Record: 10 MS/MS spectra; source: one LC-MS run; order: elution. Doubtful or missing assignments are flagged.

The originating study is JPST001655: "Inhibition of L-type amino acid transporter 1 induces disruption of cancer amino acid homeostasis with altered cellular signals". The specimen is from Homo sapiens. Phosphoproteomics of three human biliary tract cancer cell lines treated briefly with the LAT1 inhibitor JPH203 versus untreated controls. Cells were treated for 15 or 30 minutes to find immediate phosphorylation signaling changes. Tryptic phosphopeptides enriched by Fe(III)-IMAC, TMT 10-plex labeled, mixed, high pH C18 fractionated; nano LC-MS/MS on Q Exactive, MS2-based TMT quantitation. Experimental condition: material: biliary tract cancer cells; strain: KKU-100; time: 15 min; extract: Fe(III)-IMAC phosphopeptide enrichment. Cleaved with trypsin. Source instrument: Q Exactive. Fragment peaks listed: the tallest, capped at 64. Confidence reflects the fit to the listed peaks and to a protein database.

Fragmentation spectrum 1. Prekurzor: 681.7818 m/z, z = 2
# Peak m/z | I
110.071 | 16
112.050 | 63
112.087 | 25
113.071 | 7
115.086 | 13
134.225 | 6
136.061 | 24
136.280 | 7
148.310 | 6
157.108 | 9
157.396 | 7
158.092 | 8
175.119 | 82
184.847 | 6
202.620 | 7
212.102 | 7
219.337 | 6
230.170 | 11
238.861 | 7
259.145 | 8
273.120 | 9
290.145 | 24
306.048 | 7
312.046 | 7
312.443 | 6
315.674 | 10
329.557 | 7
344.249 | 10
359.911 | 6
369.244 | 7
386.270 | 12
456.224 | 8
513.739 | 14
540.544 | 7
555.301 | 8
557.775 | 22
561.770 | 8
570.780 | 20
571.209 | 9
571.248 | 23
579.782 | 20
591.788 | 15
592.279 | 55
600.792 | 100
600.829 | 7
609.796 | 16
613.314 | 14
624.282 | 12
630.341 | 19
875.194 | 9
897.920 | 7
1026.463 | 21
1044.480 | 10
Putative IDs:
  (tmt)-REDS(ph)M(ox)EDR, probability 99%
Fragment assignments: y1 +R = 175.12; y2 +D = 290.15; b1 +(tmt)-R = 386.27; b3 +ED = 630.34; y1-H2O = 157.11; y1-NH3 = 158.09; y2-NH3 = 273.12; b3-NH3 = 613.31; immonium R-NH3 = 112.09; whole tag = 230.17

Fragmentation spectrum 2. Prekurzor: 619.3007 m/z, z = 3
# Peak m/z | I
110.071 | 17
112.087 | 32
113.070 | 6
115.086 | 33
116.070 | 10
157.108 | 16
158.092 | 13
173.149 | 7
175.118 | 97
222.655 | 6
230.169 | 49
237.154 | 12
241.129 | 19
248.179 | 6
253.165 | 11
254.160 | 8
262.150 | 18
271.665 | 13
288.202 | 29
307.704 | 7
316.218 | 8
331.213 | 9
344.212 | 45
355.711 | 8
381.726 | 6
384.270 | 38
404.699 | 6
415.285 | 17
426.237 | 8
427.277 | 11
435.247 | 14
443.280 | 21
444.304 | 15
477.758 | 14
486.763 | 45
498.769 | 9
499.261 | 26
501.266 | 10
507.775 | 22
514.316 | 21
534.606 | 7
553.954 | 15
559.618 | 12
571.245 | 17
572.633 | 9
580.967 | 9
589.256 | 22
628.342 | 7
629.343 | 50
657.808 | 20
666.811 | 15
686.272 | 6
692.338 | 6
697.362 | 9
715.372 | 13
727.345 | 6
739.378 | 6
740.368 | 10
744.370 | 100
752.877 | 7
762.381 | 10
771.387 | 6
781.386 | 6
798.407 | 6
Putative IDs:
  (tmt)-NVADDTRS(ph)EDLRR, probability 70%
  (tmt)-NVADDT(ph)RSEDLRR, probability 30%
Fragment assignments under the best match: y1 +R = 175.12; y3 +LR = 444.30; y3++ = 222.66; b1 +(tmt)-N = 344.21; b2 +V = 443.28; b3 +A = 514.32; b4 +D = 629.34; b5 +D = 744.37; b7++ +TR = 501.27; y1-H2O = 157.11; y1-NH3 = 158.09; y3-NH3 = 427.28; y8-H3PO4++ = 507.78; b5-NH3 = 727.35; b10-H3PO4++ = 657.81; a1 = 316.22; a2 = 415.29; immonium R-NH3 = 112.09; whole tag = 230.17

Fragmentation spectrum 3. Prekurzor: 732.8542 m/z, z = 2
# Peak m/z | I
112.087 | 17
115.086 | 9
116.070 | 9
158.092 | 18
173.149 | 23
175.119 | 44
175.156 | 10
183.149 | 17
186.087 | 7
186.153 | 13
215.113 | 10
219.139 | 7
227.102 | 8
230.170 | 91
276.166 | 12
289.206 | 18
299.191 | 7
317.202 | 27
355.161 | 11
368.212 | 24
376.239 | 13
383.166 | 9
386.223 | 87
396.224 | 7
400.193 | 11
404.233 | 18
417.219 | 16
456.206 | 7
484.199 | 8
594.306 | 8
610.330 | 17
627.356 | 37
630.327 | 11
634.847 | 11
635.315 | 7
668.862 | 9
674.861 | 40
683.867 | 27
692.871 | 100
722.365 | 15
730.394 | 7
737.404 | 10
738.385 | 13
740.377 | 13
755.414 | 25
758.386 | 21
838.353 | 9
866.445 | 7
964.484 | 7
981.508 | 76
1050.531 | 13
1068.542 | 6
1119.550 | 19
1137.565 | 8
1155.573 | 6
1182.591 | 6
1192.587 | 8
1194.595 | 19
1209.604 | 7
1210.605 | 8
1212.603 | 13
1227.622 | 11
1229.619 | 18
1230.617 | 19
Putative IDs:
  (tmt)-SS(ph)PEQPIGQGR, probability 98%
Fragment assignments: y1 +R = 175.12; y4 +GQG = 417.22; y6 +PI = 627.36; y7 +Q = 755.41; y9 +PE = 981.51; b1 +(tmt)-S = 317.20; b2 +S(ph) = 484.20; b5 +PEQ = 838.35; y1-NH3 = 158.09; y2-NH3 = 215.11; y4-NH3 = 400.19; y6-NH3 = 610.33; y7-NH3 = 738.39; y8-H2O = 866.45; y9-NH3 = 964.48; y10-H3PO4 = 1050.53; b2-H3PO4 = 386.22; b5-H3PO4 = 740.38; a1 = 289.21; a2 = 456.21; precursor-H3PO4++ = 683.87; int GQ = 186.09; int PE = 227.10; int PEQ = 355.16; int QPIG = 396.22; immonium R-NH3 = 112.09; whole tag = 230.17

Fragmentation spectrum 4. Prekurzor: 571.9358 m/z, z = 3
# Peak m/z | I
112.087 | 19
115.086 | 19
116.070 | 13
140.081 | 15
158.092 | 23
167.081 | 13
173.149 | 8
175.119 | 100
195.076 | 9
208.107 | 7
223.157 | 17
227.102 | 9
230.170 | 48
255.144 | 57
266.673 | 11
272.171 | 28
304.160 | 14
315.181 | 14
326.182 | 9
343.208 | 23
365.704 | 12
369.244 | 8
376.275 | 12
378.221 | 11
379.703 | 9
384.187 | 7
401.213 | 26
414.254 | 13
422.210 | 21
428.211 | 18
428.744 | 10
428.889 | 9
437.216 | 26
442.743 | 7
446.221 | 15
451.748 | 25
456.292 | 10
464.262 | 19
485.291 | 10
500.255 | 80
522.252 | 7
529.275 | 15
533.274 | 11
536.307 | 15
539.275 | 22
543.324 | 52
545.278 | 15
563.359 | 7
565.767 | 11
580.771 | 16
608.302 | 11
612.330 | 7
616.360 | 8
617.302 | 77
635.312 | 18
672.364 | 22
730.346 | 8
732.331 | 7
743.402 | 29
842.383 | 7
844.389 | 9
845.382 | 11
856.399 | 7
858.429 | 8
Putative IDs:
  (tmt)-RSSS(ph)EDAESLAPR, probability 60%
  (tmt)-RSS(ph)SEDAESLAPR, probability 25%
  (tmt)-RS(ph)SSEDAESLAPR, probability 15%
Fragment assignments under the best match: y1 +R = 175.12; y2 +P = 272.17; y3 +A = 343.21; y4 +L = 456.29; y5 +S = 543.32; y6 +E = 672.36; y7 +A = 743.40; y8 +D = 858.43; y1-NH3 = 158.09; y2-NH3 = 255.14; y3-NH3 = 326.18; b4-H3PO4++ = 315.18; b5-H3PO4++ = 379.70; b6-H3PO4++ = 437.22; b9-H3PO4++ = 580.77; precursor-H3PO4+++ = 539.28; immonium R-NH3 = 112.09; whole tag = 230.17

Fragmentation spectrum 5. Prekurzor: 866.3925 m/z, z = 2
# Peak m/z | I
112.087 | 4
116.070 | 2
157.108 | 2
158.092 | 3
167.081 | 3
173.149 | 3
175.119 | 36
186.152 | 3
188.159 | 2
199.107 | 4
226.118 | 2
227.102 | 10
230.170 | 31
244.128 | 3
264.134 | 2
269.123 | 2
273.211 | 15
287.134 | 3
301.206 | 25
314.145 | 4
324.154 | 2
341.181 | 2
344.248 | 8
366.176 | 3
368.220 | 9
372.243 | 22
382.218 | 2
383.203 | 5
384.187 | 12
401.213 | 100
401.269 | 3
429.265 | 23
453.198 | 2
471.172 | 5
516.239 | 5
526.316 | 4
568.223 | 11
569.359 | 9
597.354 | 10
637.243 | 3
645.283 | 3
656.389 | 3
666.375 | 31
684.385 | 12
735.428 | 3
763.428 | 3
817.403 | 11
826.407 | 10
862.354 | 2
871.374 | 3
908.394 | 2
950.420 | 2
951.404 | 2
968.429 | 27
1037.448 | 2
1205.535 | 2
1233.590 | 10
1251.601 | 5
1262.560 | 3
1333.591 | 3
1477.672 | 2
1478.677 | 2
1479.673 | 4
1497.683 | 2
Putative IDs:
  (tmt)-AAGPAS(ph)PPEEDPER, probability 99%
Fragment assignments: y1 +R = 175.12; y3 +PE = 401.21; y4 +D = 516.24; y5 +E = 645.28; y7 +PE = 871.37; y8 +P = 968.43; y9++ +S(ph) = 568.22; b1 +(tmt)-A = 301.21; b2 +A = 372.24; b3 +G = 429.27; b4 +P = 526.32; b5 +A = 597.35; y1-H2O = 157.11; y1-NH3 = 158.09; y2-NH3 = 287.13; y3-H2O = 383.20; y3-NH3 = 384.19; y8-H2O = 950.42; y8-NH3 = 951.40; y9-H3PO4 = 1037.45; y11-H3PO4 = 1205.54; y12-H3PO4 = 1262.56; y13-H3PO4 = 1333.59; b6-H3PO4 = 666.38; b7-H3PO4 = 763.43; b11-H3PO4 = 1233.59; a1 = 273.21; a2 = 344.25; a3 = 401.27; a5 = 569.36; precursor-H3PO4++ = 817.40; int PE-CO = 199.11; int AGP = 226.12; int PE = 227.10; int PPE = 324.15; int PPEE = 453.20; int PEED = 471.17; immonium R-NH3 = 112.09; whole tag = 230.17

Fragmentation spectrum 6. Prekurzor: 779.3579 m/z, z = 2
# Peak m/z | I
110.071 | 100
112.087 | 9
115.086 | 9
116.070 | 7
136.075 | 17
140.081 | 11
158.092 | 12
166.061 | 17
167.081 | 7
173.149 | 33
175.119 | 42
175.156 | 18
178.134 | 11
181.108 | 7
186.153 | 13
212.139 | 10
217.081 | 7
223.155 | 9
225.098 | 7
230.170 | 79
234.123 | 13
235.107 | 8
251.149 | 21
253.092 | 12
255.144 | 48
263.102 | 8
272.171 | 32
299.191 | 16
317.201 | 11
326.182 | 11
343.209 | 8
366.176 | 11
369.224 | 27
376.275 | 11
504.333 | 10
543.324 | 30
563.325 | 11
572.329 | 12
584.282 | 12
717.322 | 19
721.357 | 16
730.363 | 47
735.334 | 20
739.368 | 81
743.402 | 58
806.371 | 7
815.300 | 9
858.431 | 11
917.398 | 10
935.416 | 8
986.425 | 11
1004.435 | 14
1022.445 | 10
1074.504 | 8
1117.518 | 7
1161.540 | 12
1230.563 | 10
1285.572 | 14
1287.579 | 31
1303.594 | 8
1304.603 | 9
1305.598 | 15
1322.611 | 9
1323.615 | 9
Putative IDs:
  (tmt)-S(ph)SSEDAESLAPR, probability 70%
  (tmt)-SS(ph)SEDAESLAPR, probability 20%
Fragment assignments under the best match: y1 +R = 175.12; y2 +P = 272.17; y3 +A = 343.21; y5 +SL = 543.32; y7 +AE = 743.40; y8 +D = 858.43; y10 +SE = 1074.50; y11 +S = 1161.54; b5 = 815.30; y1-NH3 = 158.09; y2-NH3 = 255.14; y3-NH3 = 326.18; b5-H3PO4 = 717.32; b7-H3PO4 = 917.40; b8-H3PO4 = 1004.44; b9-H3PO4 = 1117.52; precursor-H3PO4++ = 730.36; immonium R-NH3 = 112.09; whole tag = 230.17

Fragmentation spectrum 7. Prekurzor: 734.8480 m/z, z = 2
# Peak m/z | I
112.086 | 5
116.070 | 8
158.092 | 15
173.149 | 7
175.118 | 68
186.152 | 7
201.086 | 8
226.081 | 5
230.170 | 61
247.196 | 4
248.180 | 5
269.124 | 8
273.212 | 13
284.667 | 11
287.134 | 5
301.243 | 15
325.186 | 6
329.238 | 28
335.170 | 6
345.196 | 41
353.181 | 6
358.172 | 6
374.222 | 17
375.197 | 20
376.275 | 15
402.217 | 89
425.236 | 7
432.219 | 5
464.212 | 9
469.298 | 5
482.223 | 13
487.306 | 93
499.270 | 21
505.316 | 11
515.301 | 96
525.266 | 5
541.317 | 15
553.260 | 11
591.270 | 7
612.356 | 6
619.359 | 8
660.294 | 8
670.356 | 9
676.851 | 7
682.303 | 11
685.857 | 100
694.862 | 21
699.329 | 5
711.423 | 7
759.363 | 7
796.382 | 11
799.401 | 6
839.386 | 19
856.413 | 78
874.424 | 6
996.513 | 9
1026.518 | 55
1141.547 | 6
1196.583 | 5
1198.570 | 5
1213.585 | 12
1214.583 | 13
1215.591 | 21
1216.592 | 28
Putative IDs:
  (tmt)-DGIPVS(ph)SEAER, probability 98%
Fragment assignments: y1 +R = 175.12; y3 +AE = 375.20; y5 +SE = 591.27; b1 +(tmt)-D = 345.20; b2 +G = 402.22; b3 +I = 515.30; b4 +P = 612.36; b5 +V = 711.42; y1-NH3 = 158.09; y2-NH3 = 287.13; y3-NH3 = 358.17; y6-H3PO4 = 660.29; y7-H3PO4 = 759.36; y8-H3PO4 = 856.41; y10-H3PO4 = 1026.52; b8-H3PO4 = 996.51; a2 = 374.22; a3 = 487.31; precursor-H3PO4++ = 685.86; int EA = 201.09; immonium R-NH3 = 112.09; whole tag = 230.17

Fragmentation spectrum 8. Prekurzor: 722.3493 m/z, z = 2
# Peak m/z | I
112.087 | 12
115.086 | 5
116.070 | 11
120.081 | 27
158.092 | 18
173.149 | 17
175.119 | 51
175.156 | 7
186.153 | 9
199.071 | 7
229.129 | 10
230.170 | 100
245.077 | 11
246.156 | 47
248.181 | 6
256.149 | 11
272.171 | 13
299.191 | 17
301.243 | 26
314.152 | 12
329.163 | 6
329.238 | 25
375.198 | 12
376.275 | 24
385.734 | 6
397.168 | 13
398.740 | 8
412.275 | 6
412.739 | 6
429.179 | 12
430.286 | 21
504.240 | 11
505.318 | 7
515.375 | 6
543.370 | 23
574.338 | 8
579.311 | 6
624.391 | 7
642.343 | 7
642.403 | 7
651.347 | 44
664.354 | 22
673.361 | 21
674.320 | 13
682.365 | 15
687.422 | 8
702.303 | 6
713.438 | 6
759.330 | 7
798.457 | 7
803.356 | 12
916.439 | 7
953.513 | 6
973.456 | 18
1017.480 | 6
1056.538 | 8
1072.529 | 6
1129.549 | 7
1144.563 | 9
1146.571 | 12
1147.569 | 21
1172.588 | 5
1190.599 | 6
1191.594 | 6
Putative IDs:
  (tmt)-VTLTS(ph)EEEAR, probability 95%
  (tmt)-VTLT(ph)SEEEAR, probability 5%
Fragment assignments under the best match: y1 +R = 175.12; y2 +A = 246.16; y3 +E = 375.20; y4 +E = 504.24; b1 +(tmt)-V = 329.24; b2 +T = 430.29; b3 +L = 543.37; y1-NH3 = 158.09; y2-NH3 = 229.13; y6-H3PO4 = 702.30; y7-H3PO4 = 803.36; y8-H3PO4 = 916.44; y9-H3PO4 = 1017.48; b2-H2O = 412.28; b5-H3PO4 = 713.44; a1 = 301.24; a3 = 515.38; precursor-H3PO4++ = 673.36; immonium R-NH3 = 112.09; whole tag = 230.17

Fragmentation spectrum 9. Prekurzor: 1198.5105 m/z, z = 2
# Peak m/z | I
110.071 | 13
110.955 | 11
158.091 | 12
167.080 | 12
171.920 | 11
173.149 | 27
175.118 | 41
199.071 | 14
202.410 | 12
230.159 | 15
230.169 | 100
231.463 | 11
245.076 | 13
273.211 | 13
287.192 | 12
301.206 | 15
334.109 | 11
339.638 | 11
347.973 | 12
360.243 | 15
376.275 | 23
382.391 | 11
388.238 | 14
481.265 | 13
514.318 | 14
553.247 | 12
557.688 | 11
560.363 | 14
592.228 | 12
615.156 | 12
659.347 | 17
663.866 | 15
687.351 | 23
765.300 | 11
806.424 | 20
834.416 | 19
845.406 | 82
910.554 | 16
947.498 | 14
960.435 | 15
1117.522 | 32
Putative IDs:
  (tmt)-ASM(ox)S(ph)EFLESEDGEVEQQR, probability 70%
  (tmt)-ASM(ox)SEFLES(ph)EDGEVEQQR, probability 20%
Fragment assignments under the best match: y1 +R = 175.12; y5 = 659.35; y7 +GE = 845.41; y8 +D = 960.44; b1 +(tmt)-A = 301.21; b2 +S = 388.24; y1-NH3 = 158.09; a1 = 273.21; a2 = 360.24; whole tag = 230.17

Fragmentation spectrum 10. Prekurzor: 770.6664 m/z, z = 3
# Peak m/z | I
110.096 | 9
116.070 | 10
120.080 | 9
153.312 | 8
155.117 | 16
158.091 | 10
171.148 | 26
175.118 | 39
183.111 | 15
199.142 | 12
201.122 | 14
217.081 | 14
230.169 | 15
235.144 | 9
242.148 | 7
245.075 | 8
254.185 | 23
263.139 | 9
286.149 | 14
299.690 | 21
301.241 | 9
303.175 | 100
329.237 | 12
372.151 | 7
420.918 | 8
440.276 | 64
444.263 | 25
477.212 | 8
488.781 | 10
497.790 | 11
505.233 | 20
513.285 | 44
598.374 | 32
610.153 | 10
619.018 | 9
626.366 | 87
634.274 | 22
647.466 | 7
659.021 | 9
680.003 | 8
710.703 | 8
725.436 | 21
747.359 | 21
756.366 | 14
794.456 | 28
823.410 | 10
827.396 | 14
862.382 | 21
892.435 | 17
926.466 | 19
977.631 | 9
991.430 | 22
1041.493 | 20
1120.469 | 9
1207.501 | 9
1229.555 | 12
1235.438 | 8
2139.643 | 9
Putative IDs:
  (tmt)-VDS(ph)LVS(ph)LSEEDLESDQR, probability 90%
Fragment assignments: y1 +R = 175.12; y2 +Q = 303.18; y4 +SD = 505.23; y5 +E = 634.27; y6 +L = 747.36; y7 +D = 862.38; y8 +E = 991.43; y9 +E = 1120.47; y10 +S = 1207.50; b1 +(tmt)-V = 329.24; b2 +D = 444.26; b5 +S(ph)LV = 823.41; y1-NH3 = 158.09; y2-NH3 = 286.15; b3-H3PO4 = 513.29; b4-H3PO4 = 626.37; b5-H3PO4 = 725.44; b6-H3PO4 = 892.44; a1 = 301.24; int LS-H2O = 183.11; int LS = 201.12; int SE = 217.08; int ED = 245.08; whole tag = 230.17